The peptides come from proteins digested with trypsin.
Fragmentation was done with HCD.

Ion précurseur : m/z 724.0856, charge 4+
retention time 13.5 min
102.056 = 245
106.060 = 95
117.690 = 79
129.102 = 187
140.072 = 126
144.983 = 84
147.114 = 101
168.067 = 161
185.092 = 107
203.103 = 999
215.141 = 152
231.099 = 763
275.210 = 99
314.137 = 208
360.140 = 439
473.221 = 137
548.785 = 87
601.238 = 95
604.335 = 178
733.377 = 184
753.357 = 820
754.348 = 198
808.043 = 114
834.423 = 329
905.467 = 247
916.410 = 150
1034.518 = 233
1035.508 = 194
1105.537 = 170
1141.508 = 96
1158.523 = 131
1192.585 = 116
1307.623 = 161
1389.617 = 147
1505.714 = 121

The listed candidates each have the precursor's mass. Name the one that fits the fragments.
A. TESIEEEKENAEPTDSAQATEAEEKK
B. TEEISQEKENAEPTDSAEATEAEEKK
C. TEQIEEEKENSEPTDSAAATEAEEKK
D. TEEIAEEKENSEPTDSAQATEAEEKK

B
b and y ions that find a matching peak: 9 for A, 15 for B, 9 for C and 11 for D.

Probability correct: 99%
Peak identities:
102.056	immonium E
129.102	y1-H2O
147.114	y1
203.103	a2
231.099	b2
275.210	y2
314.137	int. PTD
360.140	b3
473.221	b4
604.335	y5
733.377	y6
753.357	y14^2+
834.423	y7
905.467	y8
916.410	b25^3+
1034.518	y9
1105.537	y10
1158.523	y21-H2O^2+
1192.585	y11
1307.623	y12
1505.714	y14